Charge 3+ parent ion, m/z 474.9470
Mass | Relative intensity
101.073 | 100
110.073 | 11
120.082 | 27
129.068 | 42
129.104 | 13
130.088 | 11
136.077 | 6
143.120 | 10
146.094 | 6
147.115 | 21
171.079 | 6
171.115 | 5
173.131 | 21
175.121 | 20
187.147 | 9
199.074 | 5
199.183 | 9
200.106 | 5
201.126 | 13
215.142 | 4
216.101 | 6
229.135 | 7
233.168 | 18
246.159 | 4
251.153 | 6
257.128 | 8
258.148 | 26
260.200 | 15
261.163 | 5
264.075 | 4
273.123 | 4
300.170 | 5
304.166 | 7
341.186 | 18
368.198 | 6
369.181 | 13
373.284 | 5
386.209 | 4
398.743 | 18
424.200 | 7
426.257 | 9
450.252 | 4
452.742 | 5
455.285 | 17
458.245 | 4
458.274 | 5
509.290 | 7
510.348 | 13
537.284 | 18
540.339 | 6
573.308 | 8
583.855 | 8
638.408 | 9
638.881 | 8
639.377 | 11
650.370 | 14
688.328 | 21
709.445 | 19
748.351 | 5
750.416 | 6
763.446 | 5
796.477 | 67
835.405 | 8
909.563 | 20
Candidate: GAQSGLISAQHILK
Certainty: near certain
Formula: C62H107N19O19
Theoretical neutral mass: 1421.7991 Da
Error: +14.1 ppm
Matched intensity: 66%
Neutral mass: 1421.819 Da
Peaks accounted for: y1 (147.115), y2 (260.200), y3 (373.284), y3++ (187.147), y4 (510.348), y5 (638.408), y6 (709.445), y7 (796.477), y7++ (398.743), y8 (909.563), y8++ (455.285), y10++ (540.339), y11++ (583.855), b2 (129.068), b3 (257.128), y1-H2O (129.104), y1-NH3 (130.088), y12-H2O++ (638.881), y12-NH3++ (639.377), a2 (101.073), a3 (229.135), int(GL-CO) (143.120), int(GL) (171.115), int(IS-CO) (173.131), int(AQ) (200.106), int(IS) (201.126), int(QS) (216.101), int(HI) (251.153), int(SGL) (258.148), int(QSG) (273.123), int(QSGL) (386.209), int(SAQH) (424.200), int(AQHI) (450.252), Imm-H (110.073)

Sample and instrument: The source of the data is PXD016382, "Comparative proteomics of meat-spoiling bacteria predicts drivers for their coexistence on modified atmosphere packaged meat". Sample details: material: bacterial cells; medium: meat simulation medium; time: exponential growth phase. Protease: trypsin. Instrument = Q Exactive HF-X; fragmentation = HCD.